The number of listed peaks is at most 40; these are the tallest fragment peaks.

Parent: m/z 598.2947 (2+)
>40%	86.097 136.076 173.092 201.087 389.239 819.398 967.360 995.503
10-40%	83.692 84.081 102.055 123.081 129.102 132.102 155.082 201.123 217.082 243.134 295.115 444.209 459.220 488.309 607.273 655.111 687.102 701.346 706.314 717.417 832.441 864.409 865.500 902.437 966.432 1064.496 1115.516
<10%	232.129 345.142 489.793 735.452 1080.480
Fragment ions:
ion	m/z
y(1)+	132.10
y(3)+	389.24
y(4)+	488.31
y(6)+	717.42
y(7)+	832.44
y(8)+	995.50
b(2)+	201.09
b(9)+	1064.50
y(2)-H2O+	243.13
b(8)-H2O++	459.22
a(2)+	173.09
int DT	217.08
int DTQ	345.14
int DTQV	444.21
imm(K-NH3)	84.08
imm(L/I)	86.10
imm(E)	102.06
imm(Y)	136.08
Putative peptide: AEYDTQVKEI - almost certain, 98%
Molecular formula: C52H82N12O20; Calculated mass: 1194.5768 Da; Share of listed intensity explained: 56%; Backbone bonds with an ion: 6 of 9; Precursor neutral mass: 1194.575 Da; Residues the ladder does not order: A1-E2, T5-Q6, K8-E9

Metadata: Sampled organism(s): Homo sapiens. The sample: material: lung tumor tissue; clinical group: non-small cell lung carcinoma; extract: MHC class I immunoprecipitation (W6/32), eluted peptides. No digest: the peptides were measured without adding a protease. The mass spectrometer was orbitrap.